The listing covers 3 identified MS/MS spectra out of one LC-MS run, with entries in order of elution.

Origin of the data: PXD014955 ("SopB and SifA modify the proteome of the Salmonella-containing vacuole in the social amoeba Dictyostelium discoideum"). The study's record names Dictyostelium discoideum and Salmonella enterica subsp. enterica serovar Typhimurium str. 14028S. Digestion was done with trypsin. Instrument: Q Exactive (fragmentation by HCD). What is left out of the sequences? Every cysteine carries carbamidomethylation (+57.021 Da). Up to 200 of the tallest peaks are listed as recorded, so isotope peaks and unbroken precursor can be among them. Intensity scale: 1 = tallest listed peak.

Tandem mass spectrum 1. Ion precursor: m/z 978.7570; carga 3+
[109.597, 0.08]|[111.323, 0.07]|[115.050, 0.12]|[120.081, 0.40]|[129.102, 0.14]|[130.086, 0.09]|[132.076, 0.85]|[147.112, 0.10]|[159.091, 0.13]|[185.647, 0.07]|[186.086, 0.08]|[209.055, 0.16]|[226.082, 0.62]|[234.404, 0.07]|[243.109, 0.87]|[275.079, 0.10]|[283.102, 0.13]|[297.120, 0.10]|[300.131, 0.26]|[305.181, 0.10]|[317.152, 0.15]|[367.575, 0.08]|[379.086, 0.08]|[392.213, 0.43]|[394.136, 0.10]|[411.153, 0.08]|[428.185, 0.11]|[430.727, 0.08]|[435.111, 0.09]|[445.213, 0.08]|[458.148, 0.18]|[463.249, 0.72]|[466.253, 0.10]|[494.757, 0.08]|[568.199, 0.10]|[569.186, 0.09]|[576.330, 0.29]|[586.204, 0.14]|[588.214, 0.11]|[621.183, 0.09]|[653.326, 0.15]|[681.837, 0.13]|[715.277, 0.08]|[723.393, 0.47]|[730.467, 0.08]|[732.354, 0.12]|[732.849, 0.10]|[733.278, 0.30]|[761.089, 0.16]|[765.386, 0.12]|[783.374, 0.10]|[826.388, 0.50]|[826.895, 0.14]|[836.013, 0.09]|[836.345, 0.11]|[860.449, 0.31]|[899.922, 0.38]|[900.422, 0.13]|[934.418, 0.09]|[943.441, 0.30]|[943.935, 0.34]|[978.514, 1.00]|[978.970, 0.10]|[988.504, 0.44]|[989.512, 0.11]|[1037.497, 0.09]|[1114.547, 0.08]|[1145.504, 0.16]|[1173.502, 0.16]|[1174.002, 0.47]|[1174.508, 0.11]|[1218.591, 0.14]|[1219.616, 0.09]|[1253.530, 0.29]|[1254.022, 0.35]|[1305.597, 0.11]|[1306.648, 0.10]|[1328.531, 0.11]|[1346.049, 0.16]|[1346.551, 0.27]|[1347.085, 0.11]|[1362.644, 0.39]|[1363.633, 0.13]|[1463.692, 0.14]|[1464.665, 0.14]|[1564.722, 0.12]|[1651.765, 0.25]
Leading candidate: NQGQCGGCWSFSTTGSTEGAHFIASGTK via the M+1 peak (prob. 99%)
Fragment matches: y1 147.112, y3 305.181, y4 392.213, y5 463.249, y6 576.330, y7 723.393, y8 860.449, y8^2 430.727, y9^2 466.253, y10 988.504, y10^2 494.757, y12 1218.591, y13^2 653.326, y14 1362.644, y14^2 681.837, y15 1463.692, y15^2 732.354, y16 1564.722, y17 1651.765, y17^2 826.388, y18^2 899.922, y19^2 943.441, y23^2 1173.502, y24^2 1253.530, y26^2 1346.049, b2 243.109, b3 300.131, b4 428.185, b5 588.214, y1-H2O 129.102, y1-NH3 130.086, y19-H2O^2 934.418, b2-NH3 226.082, b3-NH3 283.102, b4-NH3 411.153, int(GG) 115.050, int(QG) 186.086, int(CGG) 275.079, int(CGGC) 435.111, immonium F 120.081, immonium W 159.091, y15^2 13C 732.849, y17^2 13C 826.895, y18^2 13C 900.422, y19^2 13C 943.935, y10 13C 989.512, y23^2 13C 1174.002, y23^2 13C2 1174.508, y24^2 13C 1254.022, y26^2 13C 1346.551

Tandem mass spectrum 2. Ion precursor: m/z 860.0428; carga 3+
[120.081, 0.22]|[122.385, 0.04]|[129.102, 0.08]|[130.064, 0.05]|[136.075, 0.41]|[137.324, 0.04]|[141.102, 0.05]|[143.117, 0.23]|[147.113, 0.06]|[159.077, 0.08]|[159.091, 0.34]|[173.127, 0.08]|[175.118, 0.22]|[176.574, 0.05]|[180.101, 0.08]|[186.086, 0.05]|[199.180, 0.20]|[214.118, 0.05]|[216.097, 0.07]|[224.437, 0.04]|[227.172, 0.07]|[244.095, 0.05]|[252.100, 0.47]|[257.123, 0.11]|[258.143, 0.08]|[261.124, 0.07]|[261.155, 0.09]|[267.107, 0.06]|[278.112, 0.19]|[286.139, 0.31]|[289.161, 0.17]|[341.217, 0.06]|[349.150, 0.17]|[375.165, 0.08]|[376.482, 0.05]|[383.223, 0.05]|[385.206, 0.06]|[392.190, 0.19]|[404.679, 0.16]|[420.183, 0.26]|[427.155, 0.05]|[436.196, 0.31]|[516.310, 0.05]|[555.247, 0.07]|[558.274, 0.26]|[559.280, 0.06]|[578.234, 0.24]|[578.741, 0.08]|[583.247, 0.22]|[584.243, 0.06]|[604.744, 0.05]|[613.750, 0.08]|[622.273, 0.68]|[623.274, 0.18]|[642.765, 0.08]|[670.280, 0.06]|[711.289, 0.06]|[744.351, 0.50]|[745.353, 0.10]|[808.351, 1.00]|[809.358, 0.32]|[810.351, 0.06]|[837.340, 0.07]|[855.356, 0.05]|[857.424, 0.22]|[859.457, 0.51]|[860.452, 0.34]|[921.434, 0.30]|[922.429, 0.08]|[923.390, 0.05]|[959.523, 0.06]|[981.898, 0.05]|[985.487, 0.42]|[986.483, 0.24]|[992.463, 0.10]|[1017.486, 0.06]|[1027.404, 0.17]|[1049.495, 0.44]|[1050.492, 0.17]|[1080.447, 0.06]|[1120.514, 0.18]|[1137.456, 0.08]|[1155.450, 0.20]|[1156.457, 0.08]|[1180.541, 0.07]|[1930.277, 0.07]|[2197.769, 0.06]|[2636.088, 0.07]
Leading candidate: YGGAAYSGGAGDAGAGSSAGAIWWM[Oxidation]NR via the M+1 peak (prob. 99%)
Fragment matches: y1 175.118, y2 289.161, y3 436.196, y4 622.273, y5 808.351, y5^2 404.679, y6 921.434, y7 992.463, y8 1049.495, b3 278.112, b4 349.150, b5 420.183, b6 583.247, b7 670.280, b10 855.356, b12 1027.404, b14 1155.450, y4-CH4SO 558.274, y5-CH4SO 744.351, b10-H2O 837.340, b14-H2O 1137.456, a5 392.190, int(SA) 159.077, int(GGA) 186.086, int(AGS) 216.097, int(GGAA) 257.123, immonium Y 136.075, immonium W 159.091, y4-CH4SO 13C 559.280, y4 13C 623.274, y5-CH4SO 13C 745.353, y5 13C 809.358, y8 13C 1050.492, b14 13C 1156.457

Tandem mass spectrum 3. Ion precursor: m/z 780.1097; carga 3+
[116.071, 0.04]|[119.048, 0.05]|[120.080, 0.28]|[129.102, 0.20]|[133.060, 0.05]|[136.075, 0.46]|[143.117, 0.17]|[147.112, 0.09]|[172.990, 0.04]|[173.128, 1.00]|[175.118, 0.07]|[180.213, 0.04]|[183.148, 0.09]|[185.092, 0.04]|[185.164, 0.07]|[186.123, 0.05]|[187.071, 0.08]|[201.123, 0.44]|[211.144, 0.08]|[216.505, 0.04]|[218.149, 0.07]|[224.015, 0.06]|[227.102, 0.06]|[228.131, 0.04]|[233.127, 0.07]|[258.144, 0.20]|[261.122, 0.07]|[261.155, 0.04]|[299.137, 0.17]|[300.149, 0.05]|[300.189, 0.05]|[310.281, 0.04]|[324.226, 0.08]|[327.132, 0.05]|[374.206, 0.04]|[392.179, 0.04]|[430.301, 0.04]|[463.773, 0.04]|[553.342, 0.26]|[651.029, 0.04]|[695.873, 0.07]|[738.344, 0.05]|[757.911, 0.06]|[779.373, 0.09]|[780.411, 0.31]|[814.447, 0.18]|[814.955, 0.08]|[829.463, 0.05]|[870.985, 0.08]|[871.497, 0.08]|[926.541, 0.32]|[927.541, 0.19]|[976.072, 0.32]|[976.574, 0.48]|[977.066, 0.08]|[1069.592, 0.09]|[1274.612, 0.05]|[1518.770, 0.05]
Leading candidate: SIGEPLLLGNSAHQLYTLLVAK via the M+1 peak (prob. 90%)
Fragment matches: y1 147.112, y2 218.149, y4 430.301, y14^2 757.911, y15^2 814.447, y18^2 976.072, b2 201.123, b3 258.144, y1-H2O 129.102, y3-NH3 300.189, a2 173.128, int(PL-CO) 183.148, int(GE) 187.071, int(PL) 211.144, int(EP) 227.102, int(PLL) 324.226, immonium Y 136.075, y15^2 13C 814.955, y18^2 13C 976.574